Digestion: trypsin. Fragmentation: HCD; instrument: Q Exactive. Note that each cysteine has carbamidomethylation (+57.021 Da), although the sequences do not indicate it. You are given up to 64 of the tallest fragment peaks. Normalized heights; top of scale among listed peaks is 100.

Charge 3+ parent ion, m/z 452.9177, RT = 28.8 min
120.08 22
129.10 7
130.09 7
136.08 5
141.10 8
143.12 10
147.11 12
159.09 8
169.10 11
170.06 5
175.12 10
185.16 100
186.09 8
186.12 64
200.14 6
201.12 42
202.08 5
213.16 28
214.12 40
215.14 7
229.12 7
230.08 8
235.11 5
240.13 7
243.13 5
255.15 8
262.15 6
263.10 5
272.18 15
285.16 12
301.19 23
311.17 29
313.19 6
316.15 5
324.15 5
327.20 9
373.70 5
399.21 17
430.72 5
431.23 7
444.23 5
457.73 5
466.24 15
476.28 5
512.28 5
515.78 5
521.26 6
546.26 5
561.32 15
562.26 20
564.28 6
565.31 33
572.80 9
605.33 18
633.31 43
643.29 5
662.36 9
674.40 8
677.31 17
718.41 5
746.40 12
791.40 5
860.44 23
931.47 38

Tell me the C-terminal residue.
Arginine [R].

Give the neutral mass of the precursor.
1355.731 Da, which is the difference m/z − 1.00728 multiplied by 3.

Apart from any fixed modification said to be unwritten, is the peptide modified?
No modification to report.

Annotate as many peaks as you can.
136.08 imm Y; 175.12 y1; 185.16 a2; 213.16 b2; 262.15 y2; 285.16 internal NVA; 313.19 internal VNV; 327.20 b3; 373.70 y6^2; 399.21 y3; 430.72 y7^2; 457.73 y8-17^2; 466.24 y8^2; 515.78 y9^2; 564.28 y10-17^2; 572.80 y10^2; 633.31 y5; 746.40 y6; 860.44 y7; 931.47 y8

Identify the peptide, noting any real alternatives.
- LVNVANIAYHSR (prob. 0.99)

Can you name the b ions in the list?
b2 and b3.